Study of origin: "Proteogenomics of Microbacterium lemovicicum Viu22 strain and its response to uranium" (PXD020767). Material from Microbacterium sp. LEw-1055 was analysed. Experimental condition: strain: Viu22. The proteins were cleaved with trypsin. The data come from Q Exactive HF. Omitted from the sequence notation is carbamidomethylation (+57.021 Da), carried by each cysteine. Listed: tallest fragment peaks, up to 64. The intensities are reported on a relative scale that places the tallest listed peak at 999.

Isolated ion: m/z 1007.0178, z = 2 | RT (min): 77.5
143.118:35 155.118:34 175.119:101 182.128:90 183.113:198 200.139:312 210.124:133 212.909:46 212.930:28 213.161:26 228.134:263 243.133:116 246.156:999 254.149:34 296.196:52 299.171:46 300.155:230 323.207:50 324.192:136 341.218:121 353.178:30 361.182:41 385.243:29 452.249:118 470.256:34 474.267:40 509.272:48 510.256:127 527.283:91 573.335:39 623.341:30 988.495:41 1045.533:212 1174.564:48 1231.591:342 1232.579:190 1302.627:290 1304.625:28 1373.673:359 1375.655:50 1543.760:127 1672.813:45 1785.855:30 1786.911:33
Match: QVLEGIAAGEGSAQEVIDAR (near certain, 99%)
PTMs: none; Monoisotopic mass: 2012.0174 Da; Error: +1.8 ppm; Intensity explained: 82%; Backbone bonds with an ion: 14 of 19; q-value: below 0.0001
Labelled peaks:
143.118 35 ?
155.118 34 ?
175.119 101 y1
182.128 90 ?
183.113 198 ?
200.139 312 a2
210.124 133 b2-H2O
212.909 46 ?
212.930 28 ?
213.161 26 int. VL
228.134 263 b2
243.133 116 int. LE
246.156 999 y2
254.149 34 ?
296.196 52 ?
299.171 46 ?
300.155 230 int. LEG
323.207 50 b3-H2O
324.192 136 b3-NH3
341.218 121 b3
353.178 30 ?
361.182 41 y3
385.243 29 ?
452.249 118 b4-H2O
470.256 34 b4
474.267 40 y4
509.272 48 b5-H2O
510.256 127 b5-NH3
527.283 91 b5
573.335 39 y5
623.341 30 b6-NH3
988.495 41 ?
1045.533 212 y10
1174.564 48 y11
1231.591 342 y12
1232.579 190 ?
1302.627 290 y13
1304.625 28 ?
1373.673 359 y14
1375.655 50 ?
1543.760 127 y16
1672.813 45 y17
1785.855 30 ?
1786.911 33 ?